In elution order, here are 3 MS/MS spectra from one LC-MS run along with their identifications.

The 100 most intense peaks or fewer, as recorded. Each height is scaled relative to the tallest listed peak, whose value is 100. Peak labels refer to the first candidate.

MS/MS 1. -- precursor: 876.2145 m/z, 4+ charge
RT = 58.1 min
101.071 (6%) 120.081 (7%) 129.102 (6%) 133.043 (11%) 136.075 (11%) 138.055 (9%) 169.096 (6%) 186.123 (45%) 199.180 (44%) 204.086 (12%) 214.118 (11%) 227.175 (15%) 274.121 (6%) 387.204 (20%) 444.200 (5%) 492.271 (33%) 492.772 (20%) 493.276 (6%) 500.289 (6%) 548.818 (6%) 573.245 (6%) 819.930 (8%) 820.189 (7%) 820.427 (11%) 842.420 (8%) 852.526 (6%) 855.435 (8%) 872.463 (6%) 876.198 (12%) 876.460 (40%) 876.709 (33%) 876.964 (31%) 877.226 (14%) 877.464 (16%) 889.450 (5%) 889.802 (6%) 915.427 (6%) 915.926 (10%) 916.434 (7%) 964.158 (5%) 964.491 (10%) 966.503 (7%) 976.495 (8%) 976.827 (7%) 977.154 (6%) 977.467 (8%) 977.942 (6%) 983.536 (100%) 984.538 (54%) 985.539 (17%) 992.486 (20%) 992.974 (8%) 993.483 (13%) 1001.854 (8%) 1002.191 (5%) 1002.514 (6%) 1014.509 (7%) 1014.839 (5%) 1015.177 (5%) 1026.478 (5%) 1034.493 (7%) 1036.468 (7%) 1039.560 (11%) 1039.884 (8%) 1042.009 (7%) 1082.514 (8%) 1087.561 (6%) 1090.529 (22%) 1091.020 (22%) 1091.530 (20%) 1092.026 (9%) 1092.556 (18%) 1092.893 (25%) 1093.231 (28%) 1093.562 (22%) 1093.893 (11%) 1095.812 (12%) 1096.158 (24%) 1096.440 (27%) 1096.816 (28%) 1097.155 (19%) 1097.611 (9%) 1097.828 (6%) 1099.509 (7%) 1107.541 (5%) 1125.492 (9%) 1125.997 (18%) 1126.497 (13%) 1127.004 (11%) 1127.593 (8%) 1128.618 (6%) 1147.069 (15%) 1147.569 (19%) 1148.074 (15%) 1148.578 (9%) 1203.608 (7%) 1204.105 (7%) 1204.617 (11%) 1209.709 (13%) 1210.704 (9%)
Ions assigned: 983.536 is y8, 492.271 is y8^2, 548.818 is y9^2 +I, 1209.709 is y10 +I, 1092.556 is y28^3, 227.175 is b2 +II, 387.204 is b3 +C[+57.0215], 500.289 is b4 +I, 1090.529 is b19^2, 1147.069 is b20^2 +I, 1203.608 is b21^2 +I, 129.102 is y1-H2O, 966.503 is y8-NH3, 199.180 is a2, 101.071 is imm Q, 133.043 is imm C(cam), 492.772 is y8^2 isotope, 493.276 is y8^2 2nd isotope, 984.538 is y8 isotope, 985.539 is y8 2nd isotope, 1092.893 is y28^3 isotope, 1093.231 is y28^3 2nd isotope, 1093.562 is y28^3 3rd isotope, 1147.569 is b20^2 isotope, 1148.074 is b20^2 2nd isotope, 1148.578 is b20^2 3rd isotope, 1204.105 is b21^2 isotope, 1204.617 is b21^2 2nd isotope, 1210.704 is y10 isotope
ID: IIC[+57.0215]ILSHPIKNTNDANSC[+57.0215]QIIIPQNQVNRK (probable, 90%)
Probably co-isolated: NVPNRYTFPC[+57.0215]PYC[+57.0215]PEKNFDQEGLVEHC[+57.0215]K, charge 4, m/z 875.40; its peaks: 214.118 is b2, 444.200 is y3, 573.245 is y4, 842.420 is y7, 992.486 is b8, 1099.509 is y9

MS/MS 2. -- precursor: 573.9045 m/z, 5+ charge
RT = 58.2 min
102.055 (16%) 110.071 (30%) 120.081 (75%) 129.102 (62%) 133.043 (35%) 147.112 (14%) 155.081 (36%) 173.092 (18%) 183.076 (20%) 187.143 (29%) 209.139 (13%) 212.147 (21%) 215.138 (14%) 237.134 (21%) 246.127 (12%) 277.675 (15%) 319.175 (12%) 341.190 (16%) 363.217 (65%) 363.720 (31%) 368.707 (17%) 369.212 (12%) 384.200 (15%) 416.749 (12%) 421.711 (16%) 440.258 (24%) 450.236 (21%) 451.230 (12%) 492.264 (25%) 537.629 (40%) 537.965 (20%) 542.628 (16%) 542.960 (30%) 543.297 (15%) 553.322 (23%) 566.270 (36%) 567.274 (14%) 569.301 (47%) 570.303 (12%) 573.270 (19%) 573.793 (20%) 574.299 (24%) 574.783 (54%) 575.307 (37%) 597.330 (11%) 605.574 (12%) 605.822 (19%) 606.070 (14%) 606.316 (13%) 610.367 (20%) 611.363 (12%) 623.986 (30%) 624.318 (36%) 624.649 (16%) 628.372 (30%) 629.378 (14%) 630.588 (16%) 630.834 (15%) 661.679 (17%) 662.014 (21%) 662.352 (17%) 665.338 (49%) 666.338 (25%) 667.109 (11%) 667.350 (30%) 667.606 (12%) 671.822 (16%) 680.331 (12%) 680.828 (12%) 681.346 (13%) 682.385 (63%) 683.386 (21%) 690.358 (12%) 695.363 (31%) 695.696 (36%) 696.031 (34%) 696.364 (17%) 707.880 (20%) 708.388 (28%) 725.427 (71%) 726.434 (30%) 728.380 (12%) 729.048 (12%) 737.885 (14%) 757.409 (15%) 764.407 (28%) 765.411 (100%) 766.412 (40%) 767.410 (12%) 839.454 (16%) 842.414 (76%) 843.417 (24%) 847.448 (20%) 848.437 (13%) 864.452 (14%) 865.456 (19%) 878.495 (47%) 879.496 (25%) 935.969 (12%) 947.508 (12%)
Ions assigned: 147.112 is y1 +K, 628.372 is y6, 725.427 is y7 +P, 363.217 is y7^2, 542.628 is y14^3, 623.986 is y16^3 +ED, 661.679 is y17^3 +L, 695.363 is y18^3 +T, 728.380 is y19^3 +V, 129.102 is y1-H2O, 183.076 is b2-H2O, 566.270 is b5-H2O, 665.338 is b6-H2O, 764.407 is b7-H2O, 865.456 is b8-H2O, 102.055 is a1, 173.092 is a2, 384.200 is int FVH, 451.230 is int PPAQG, 110.071 is imm H, 120.081 is imm F, 363.720 is y7^2 isotope, 542.960 is y14^3 isotope, 543.297 is y14^3 2nd isotope, 567.274 is b5-H2O isotope, 624.318 is y16^3 isotope, 624.649 is y16^3 2nd isotope, 629.378 is y6 isotope, 662.014 is y17^3 isotope, 662.352 is y17^3 2nd isotope, 666.338 is b6-H2O isotope, 695.696 is y18^3 isotope, 696.031 is y18^3 2nd isotope, 696.364 is y18^3 3rd isotope, 726.434 is y7 isotope
ID: EAFVHVVTLEDMREIEKNPPAQGKK (probable, 90%)

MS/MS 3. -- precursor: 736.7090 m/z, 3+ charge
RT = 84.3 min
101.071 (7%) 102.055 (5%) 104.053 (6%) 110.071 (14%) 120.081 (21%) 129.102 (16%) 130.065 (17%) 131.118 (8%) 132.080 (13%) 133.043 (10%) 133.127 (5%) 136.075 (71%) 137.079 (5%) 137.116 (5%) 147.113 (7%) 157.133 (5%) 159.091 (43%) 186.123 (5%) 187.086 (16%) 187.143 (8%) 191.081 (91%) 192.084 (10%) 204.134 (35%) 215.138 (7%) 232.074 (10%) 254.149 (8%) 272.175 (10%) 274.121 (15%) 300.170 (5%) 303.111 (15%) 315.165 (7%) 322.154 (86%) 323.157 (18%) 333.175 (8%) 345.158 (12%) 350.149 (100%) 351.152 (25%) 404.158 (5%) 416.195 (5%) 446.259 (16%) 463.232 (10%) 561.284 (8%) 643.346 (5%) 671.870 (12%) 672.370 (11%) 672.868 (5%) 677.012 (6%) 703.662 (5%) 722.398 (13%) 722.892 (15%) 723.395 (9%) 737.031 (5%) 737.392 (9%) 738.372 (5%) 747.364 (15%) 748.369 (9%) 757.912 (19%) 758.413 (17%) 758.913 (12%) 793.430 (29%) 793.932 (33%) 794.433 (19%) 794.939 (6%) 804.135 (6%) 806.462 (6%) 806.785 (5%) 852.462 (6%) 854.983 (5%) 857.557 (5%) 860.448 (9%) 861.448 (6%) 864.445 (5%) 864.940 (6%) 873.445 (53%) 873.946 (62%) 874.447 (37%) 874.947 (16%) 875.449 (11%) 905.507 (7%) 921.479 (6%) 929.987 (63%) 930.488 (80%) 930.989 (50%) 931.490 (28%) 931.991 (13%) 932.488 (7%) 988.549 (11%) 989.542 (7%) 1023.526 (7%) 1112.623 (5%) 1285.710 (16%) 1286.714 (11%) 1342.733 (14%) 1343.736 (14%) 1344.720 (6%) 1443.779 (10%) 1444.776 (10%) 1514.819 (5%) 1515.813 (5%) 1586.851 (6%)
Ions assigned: 147.113 is y1 +K, 204.134 is y2 +G, 333.175 is y3 +E, 446.259 is y4 +L, 561.284 is y5 +D, 747.364 is y6 +W, 860.448 is y7 +I, 988.549 is y8 +K, 1285.710 is y11 +PSI, 1342.733 is y12 +G, 671.870 is y12^2, 1443.779 is y13 +T, 722.398 is y13^2, 1514.819 is y14 +A, 757.912 is y14^2, 793.430 is y15^2 +A, 873.445 is y16^2 +C[+57.0215], 929.987 is y17^2 +L, 350.149 is b2 +YW, 463.232 is b3 +L, 129.102 is y1-H2O, 186.123 is y2-H2O, 315.165 is y3-H2O, 864.445 is y16-H2O^2, 921.479 is y17-NH3^2, 322.154 is a2, 232.074 is int C[+57.0215]A, 272.175 is int WL-CO, 274.121 is int LC[+57.0215], 300.170 is int WL, 303.111 is int C[+57.0215]AA, 345.158 is int LC[+57.0215]A, 404.158 is int C[+57.0215]AAT, 416.195 is int LC[+57.0215]AA, 102.055 is imm E, 133.043 is imm C(cam), 136.075 is imm Y, 159.091 is imm W, 137.079 is imm Y isotope, 323.157 is a2 isotope, 351.152 is b2 isotope, 672.370 is y12^2 isotope, 672.868 is y12^2 2nd isotope, 748.369 is y6 isotope, 758.413 is y14^2 isotope, 758.913 is y14^2 2nd isotope, 793.932 is y15^2 isotope, 794.433 is y15^2 2nd isotope, 794.939 is y15^2 3rd isotope, 861.448 is y7 isotope, 864.940 is y16-H2O^2 isotope, 873.946 is y16^2 isotope, 874.447 is y16^2 2nd isotope, 874.947 is y16^2 3rd isotope, 930.488 is y17^2 isotope, 930.989 is y17^2 2nd isotope, 931.490 is y17^2 3rd isotope, 1286.714 is y11 isotope, 1343.736 is y12 isotope, 1444.776 is y13 isotope, 1515.813 is y14 isotope
ID: YWLC[+57.0215]AATGPSIKIWDLEGK (confident, 99%)

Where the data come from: The sample was taken from Homo sapiens. The sample: extract: whole proteome; method: triplex SILAC (light/medium/heavy), basic reversed-phase fractionation, Q Exactive; silac mix: light lenalidomide 1 uM, medium lenalidomide 10 uM, heavy DMSO; fraction: 07. Digestion was done with trypsin. Fragmentation | HCD.